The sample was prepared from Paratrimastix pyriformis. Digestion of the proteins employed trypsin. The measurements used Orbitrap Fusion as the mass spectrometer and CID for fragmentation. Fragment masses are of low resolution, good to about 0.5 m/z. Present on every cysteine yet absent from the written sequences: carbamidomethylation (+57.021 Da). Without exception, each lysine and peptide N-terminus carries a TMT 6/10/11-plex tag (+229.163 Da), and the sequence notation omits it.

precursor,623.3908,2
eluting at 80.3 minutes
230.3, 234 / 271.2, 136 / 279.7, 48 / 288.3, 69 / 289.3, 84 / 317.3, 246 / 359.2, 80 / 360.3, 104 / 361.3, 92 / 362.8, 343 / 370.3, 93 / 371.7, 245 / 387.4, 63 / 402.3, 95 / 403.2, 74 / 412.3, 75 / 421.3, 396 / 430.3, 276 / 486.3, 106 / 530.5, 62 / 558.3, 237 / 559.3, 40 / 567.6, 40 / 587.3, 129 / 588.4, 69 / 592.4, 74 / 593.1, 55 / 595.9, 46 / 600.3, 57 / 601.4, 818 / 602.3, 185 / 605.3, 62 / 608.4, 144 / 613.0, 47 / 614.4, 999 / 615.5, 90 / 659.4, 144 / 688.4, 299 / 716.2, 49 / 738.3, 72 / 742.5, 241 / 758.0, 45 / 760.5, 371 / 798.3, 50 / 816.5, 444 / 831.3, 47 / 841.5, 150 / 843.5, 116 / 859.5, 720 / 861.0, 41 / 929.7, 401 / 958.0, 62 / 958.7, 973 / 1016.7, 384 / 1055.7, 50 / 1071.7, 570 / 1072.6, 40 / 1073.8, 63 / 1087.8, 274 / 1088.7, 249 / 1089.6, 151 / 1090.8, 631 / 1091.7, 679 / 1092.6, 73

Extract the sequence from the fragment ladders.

The neutral mass calculated from the precursor m/z 623.3908 and charge 2+ is 1244.767 Da.

y ladder from the C-terminus, baseline water + proton = 19.018:
y2 288.3: +269.3 = maybe L/I + R; order not shown
y3 387.4: +99.1 = V
y4 486.3: +98.9 = V
y6 688.4: +202.1 = maybe A + M, or D + S, or T + T; order not shown
y7 816.5: +128.1 = Q
y8 929.7: +113.2 = L/I
From the last y ion to the whole peptide (MH+): 316.1 = S with the terminal +229.16

b fragments, read from the N-terminus, starting with one proton (1.007):
b1 317.3: +316.3 = S with the terminal +229.16
b2 430.3: +113.0 = L/I
b3 558.3: +128.0 = Q
b4 659.4: +101.1 = T
b5 760.5: +101.1 = T
b6 859.5: +99.0 = V
b7 958.7: +99.2 = V
b8 1071.7: +113.0 = L/I
The whole peptide (MH+ - H2O) lies 156.1 above the last b ion, matching R

The peptide that matches is SLQTTVVIR, with a calculated mass of 1244.766 Da. Note that the steps do not separate L from I.

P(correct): 99%
Fragment matches:
- y2-NH3, 271.2
- y2, 288.3
- a1, 289.3
- b1, 317.3
- y3-NH3, 370.3
- y3, 387.4
- a2, 402.3
- b2-H2O, 412.3
- b2, 430.3
- y4, 486.3
- a3, 530.5
- b3, 558.3
- b3 M+1, 559.3
- p-H2O++, 614.4
- b4, 659.4
- y6, 688.4
- b5-H2O, 742.5
- b5, 760.5
- y7, 816.5
- b6-H2O, 841.5
- b6, 859.5
- y8, 929.7
- b7, 958.7
- b8, 1071.7
- b8 M+1, 1072.6